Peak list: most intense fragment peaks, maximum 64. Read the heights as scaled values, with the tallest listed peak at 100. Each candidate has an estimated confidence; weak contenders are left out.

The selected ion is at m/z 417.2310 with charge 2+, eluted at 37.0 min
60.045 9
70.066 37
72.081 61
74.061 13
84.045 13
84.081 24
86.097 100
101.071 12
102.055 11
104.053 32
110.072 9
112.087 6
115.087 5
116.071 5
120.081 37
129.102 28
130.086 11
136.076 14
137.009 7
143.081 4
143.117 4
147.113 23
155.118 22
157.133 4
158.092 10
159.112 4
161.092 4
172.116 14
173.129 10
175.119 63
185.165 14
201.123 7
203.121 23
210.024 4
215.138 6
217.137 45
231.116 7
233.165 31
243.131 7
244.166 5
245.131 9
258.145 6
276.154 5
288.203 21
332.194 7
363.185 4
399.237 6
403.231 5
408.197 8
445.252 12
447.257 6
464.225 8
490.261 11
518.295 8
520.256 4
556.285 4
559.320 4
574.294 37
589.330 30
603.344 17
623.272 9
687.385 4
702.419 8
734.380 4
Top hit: MLAASGGVK
Posterior probability: 90%
Calculated mass: 832.4477 Da
Precursor mass error: -0.3 ppm
Bonds covered: 5 of 8
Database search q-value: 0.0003
From protein: Serine/threonine-protein kinase TBK1 (Tbk1, Q9WUN2)
Position in protein: 662-670
Order not shown by the fragments: S5-V8
Identified fragments: {"L/I immonium": 86.097, "V immonium": 72.081, "a2": 217.137, "M immonium": 104.053, "y7": 589.330, "y1-18": 129.102, "K-17 immonium": 84.081, "y1": 147.113, "y1-17": 130.086, "b2": 245.131, "S immonium": 60.045, "y8": 702.419, "y6": 518.295, "y5": 447.257}

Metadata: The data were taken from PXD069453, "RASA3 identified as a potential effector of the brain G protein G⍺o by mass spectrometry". The sample was obtained from Mus musculus. Recorded for this sample: material: whole brain lysate immunoprecipitate; treatment: control IgG IP; extract: gel plug in-gel tryptic digest. Enzymatic digestion was performed using trypsin. What were the spectra measured on? Q Exactive Plus.